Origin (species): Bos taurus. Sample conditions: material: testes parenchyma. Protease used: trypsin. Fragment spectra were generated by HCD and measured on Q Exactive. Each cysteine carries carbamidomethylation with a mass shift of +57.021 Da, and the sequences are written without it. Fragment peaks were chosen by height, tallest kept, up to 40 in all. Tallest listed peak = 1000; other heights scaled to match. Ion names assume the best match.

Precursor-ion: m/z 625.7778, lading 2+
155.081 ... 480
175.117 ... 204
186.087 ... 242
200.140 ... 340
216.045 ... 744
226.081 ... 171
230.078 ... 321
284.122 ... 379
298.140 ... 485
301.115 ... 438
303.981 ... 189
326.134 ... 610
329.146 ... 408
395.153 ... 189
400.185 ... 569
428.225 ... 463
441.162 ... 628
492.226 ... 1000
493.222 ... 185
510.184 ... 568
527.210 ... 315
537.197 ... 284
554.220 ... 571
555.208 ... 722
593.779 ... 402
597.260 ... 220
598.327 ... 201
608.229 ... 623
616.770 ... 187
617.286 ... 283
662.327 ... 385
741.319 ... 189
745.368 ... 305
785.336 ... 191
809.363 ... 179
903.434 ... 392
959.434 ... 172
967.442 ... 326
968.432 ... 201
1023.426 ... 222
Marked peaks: 492.226 -> y4 | 155.081 -> b2 | 593.779 -> prec-CH4SO^2+ | 903.434 -> y9-CH4SO | 662.327 -> y6 | 284.122 -> b3 | 967.442 -> y9 | 745.368 -> y7-CH4SO | 597.260 -> y11^2+ | 175.117 -> y1 | 741.319 -> b8-H2O | 616.770 -> prec-H2O^2+ | 809.363 -> y7
Proposed sequence: GPEGTM[Oxidation]GLPGM[Dioxidation]R
Match confidence: fairly confident
Other candidates: none found
PTMs: oxidation on M6 and dioxidation on M11
Formula: C49H83N15O19S2
Calculated monoisotopic mass: 1249.5431 Da
Explained intensity: 31%
Backbone bonds with an ion: 7 of 11
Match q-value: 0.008
Protein: Collagen alpha-4(IV) chain (COL4A4, Q29442)
Position in protein: 152-163
Order not fixed by the main ion series: G4-T5, G7-L8, P9-M11